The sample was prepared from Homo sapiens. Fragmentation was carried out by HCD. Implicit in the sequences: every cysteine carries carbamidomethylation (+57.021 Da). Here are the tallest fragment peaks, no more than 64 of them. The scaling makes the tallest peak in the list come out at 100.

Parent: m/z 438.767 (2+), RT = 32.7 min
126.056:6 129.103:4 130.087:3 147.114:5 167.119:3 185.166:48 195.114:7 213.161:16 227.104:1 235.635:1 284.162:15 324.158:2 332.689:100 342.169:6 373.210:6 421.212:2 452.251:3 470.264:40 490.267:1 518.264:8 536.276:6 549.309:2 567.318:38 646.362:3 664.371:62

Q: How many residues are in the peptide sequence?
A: 8 residues.

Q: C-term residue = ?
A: Lysine [K].

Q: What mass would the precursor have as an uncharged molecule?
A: Neutral mass: 875.519 Da; formula: (m/z − 1.00728) × 2.

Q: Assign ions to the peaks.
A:
- y1 +K, 147.114
- y3 +PE, 373.210
- y4 +P, 470.264
- y4(2+), 235.635
- y5 +P, 567.318
- y5(2+), 284.162
- y6 +P, 664.371
- y6(2+), 332.689
- b2 +IV, 213.161
- y1-H2O, 129.103
- y1-NH3, 130.087
- y4-H2O, 452.251
- y5-H2O, 549.309
- y6-H2O, 646.362
- a2, 185.166
- int(PP-CO), 167.119
- int(PP), 195.114
- int(PE), 227.104
- int(PPE), 324.158
- int(PPPE), 421.212
- int(PPPPE), 518.264

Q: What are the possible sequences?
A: IVPPPPEK
Match confidence: 99%
Alternative assignments: none in contention

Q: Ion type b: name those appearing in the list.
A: b2.